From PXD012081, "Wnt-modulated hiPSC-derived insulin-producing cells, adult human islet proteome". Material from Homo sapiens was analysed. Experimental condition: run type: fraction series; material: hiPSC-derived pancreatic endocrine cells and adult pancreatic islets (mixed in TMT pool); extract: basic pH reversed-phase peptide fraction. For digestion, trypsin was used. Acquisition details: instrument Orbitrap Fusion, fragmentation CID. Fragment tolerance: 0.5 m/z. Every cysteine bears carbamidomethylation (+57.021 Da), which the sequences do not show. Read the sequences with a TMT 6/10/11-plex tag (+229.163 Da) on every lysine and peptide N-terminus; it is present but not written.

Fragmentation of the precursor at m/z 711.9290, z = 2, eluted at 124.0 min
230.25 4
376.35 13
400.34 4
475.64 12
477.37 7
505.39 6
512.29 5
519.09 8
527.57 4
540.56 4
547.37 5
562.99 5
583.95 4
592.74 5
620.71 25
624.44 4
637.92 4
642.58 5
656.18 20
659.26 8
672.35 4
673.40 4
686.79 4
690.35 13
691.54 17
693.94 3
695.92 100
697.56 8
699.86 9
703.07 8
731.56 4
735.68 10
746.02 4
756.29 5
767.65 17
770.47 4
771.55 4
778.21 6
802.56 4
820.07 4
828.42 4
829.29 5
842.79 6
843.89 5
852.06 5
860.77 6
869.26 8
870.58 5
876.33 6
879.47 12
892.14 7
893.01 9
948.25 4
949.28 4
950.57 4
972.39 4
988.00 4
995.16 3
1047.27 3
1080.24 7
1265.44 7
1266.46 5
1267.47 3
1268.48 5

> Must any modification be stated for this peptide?
Nope.

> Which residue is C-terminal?
K = lysine.

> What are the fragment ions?
y4 = 690.35; y1 = 376.35; y5 = 876.33; b3 = 547.37; y4-H2O = 672.35; b2 = 400.34

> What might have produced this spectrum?
1. LGFWSQVK (confidence 0.99)

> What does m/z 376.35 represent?
m/z 376.35, ion y1, the last residue (K), charge 1+.

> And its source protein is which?
Protein arginine N-methyltransferase 6 (PRMT6, Q96LA8), residues 205 to 212.

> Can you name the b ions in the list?
b2 and b3.